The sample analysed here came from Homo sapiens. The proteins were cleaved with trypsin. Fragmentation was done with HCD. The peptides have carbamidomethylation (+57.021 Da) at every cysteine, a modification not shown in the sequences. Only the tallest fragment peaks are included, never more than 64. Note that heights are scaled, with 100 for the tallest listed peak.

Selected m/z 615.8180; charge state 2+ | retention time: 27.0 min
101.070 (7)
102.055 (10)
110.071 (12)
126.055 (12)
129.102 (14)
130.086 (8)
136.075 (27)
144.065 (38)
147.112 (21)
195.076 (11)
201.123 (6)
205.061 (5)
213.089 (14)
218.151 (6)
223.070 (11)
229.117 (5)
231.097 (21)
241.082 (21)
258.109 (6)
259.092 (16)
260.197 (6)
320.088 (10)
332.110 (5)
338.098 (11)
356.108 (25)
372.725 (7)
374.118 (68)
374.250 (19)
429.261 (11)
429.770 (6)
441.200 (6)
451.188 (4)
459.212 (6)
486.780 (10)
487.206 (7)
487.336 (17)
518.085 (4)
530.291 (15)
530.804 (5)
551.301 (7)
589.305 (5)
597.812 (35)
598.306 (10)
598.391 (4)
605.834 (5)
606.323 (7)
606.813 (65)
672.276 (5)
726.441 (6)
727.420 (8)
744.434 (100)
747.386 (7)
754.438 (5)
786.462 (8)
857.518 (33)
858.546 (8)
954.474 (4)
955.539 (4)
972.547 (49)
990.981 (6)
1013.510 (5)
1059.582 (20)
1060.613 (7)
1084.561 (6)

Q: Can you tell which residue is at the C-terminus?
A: Lysine, symbol K.

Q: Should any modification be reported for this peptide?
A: Yes. The peptide carries the following: acetylation on the N-terminus.

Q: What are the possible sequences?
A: (ac)-ESDIEQLRAK
Conf.: 0.99
Other candidates: none in contention

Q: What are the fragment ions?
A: imm(Q) 101.070, imm(E) 102.055, y1-H2O 129.102, y1-NH3 130.086, a1 144.065, y1 147.112, y2-NH3 201.123, y2 218.151, int. DI 229.117, a2 231.097, b2-H2O 241.082, int. EQ 258.109, b2 259.092, b3-H2O 356.108, y6++ 372.725, b3 374.118, y3 374.250, y7++ 429.261, y8++ 486.780, b4 487.206, y4 487.336, y9++ 530.291, precursor-H2O++ 606.813, y6-NH3 727.420, y6 744.434, y7 857.518, y8 972.547, y9 1059.582

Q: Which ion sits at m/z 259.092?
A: mz=259.092; ion=b2; description=the first 2 residues (ES), charge 1+

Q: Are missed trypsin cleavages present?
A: Missed after R8; count 1.

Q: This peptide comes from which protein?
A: Rho-associated protein kinase 1 (ROCK1, Q13464), residues 1084 to 1093.

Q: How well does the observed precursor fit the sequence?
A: Using the theoretical m/z of 615.8199, one obtains an error of -3.0 ppm.